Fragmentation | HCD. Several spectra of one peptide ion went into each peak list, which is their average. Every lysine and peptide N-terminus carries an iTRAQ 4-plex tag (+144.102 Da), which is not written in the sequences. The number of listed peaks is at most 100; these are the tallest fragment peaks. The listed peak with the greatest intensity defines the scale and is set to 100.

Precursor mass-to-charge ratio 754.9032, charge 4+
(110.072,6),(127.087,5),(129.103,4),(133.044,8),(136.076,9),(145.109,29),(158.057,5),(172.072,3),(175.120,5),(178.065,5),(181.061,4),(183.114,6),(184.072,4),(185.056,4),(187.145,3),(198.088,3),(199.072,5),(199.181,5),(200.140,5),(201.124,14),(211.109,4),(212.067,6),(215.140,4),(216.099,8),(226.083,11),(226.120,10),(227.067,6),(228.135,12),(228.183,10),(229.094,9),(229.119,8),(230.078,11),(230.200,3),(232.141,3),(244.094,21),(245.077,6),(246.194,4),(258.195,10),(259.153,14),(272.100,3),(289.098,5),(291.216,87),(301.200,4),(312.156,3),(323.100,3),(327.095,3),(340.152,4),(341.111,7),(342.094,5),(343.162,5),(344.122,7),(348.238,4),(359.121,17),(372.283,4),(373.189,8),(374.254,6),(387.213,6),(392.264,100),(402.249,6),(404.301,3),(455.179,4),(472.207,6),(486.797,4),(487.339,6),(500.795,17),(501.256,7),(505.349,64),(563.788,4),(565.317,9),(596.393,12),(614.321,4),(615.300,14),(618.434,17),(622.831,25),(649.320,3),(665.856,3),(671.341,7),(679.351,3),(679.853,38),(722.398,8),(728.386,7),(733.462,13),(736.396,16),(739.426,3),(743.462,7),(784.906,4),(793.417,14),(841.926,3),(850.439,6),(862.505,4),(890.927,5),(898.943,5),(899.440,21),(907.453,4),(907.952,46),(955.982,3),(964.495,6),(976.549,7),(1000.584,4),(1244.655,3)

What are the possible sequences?
NQNNLKEDNLNNDLLNEDILTK (secure)

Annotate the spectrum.
cleaved tag (145.109); int LT-28 (187.145); int NL-28 (200.140); int DL-28 (201.124); int LT (215.140); int NE-28 (216.099); int NE-18 (226.083); int ED-18 (227.067); int NL (228.135); int NN (229.094); int DL (229.119); int DN (230.078); int NE (244.094); int ED (245.077); b1 (259.153); y1 (291.216); int EDN-18 (341.111); int DNL (343.162); int NND (344.122); int EDN (359.121); y2-18 (374.254); b2 (387.213); y2 (392.264); int KE (402.249); int EDNL (472.207); y3-18 (487.339); b6^2 (500.795); b3 (501.256); y3 (505.349); b7^2 (565.317); b8-17^2 (614.321); b4 (615.300); y4 (618.434); b8^2 (622.831); b9-17^2 (671.341); b9^2 (679.853); b5 (728.386); y5 (733.462); b10^2 (736.396); b11-17^2 (784.906); b11^2 (793.417); b12-17^2 (841.926); b12^2 (850.439); y6 (862.505); b13-18^2 (898.943); b13-17^2 (899.440); b13^2 (907.952); b14-17^2 (955.982); b14^2 (964.495); y7 (976.549); b6 (1000.584); b8 (1244.655)

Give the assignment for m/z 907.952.
The peak at m/z 907.952 belongs to b13^2, i.e. the first 13 residues (NQNNLKEDNLNND), charge 2+.

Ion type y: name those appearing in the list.
y1, y2, y3, y4, y5, y6 and y7.

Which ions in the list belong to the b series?
b1, b2, b3, b4, b5, b6, b7, b8, b9, b10, b11, b12, b13 and b14.